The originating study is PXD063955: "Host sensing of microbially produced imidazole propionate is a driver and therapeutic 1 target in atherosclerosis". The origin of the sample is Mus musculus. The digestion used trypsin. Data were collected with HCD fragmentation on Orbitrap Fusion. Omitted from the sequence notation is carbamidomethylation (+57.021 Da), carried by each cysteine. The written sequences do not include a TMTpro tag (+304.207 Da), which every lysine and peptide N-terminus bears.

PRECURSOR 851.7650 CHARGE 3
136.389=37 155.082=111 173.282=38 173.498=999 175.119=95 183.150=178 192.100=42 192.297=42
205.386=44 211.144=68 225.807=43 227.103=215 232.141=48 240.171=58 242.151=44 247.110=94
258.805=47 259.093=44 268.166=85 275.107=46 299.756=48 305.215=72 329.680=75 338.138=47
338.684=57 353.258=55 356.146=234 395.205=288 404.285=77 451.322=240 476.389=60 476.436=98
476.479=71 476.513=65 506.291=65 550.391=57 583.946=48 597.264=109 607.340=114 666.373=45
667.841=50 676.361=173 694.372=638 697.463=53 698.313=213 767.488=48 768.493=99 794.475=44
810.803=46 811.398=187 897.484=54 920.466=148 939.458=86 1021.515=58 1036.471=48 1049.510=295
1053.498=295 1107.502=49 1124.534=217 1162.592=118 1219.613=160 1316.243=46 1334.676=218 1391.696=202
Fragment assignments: {"175.119": "y1 +R", "232.141": "y2 +G", "395.205": "y3 +Y", "597.264": "y5 +SD", "698.313": "y6 +T", "811.398": "y7 +L", "939.458": "y8 +Q", "1053.498": "y9 +N", "1124.534": "y10 +A", "1334.676": "y12 +PL", "667.841": "y12++", "1391.696": "y13 +G", "506.291": "b2 +SN", "607.340": "b3 +T", "694.372": "b4 +S", "920.466": "b6 +PE", "1049.510": "b7 +E", "1162.592": "b8 +L", "1219.613": "b9 +G", "1036.471": "y9-NH3", "1107.502": "y10-NH3", "676.361": "b4-H2O", "666.373": "a4", "1021.515": "a7", "155.082": "int. GP", "183.150": "int. PL-CO", "211.144": "int. PL", "227.103": "int. PE", "242.151": "int. QL", "259.093": "int. EE", "268.166": "int. LGP", "338.138": "int. PEE-H2O", "356.146": "int. PEE", "305.215": "cleaved tag"}
Top hit: SNTSPEELGPLANQLTSDYGR
Certainty: 0.99
Chemical formula: C102[13C]7H174N28[15N]2O40
Calculated mass: 2552.2679 Da
Precursor mass error: +2.1 ppm
Explained intensity: 64%
Bond coverage: 16 of 20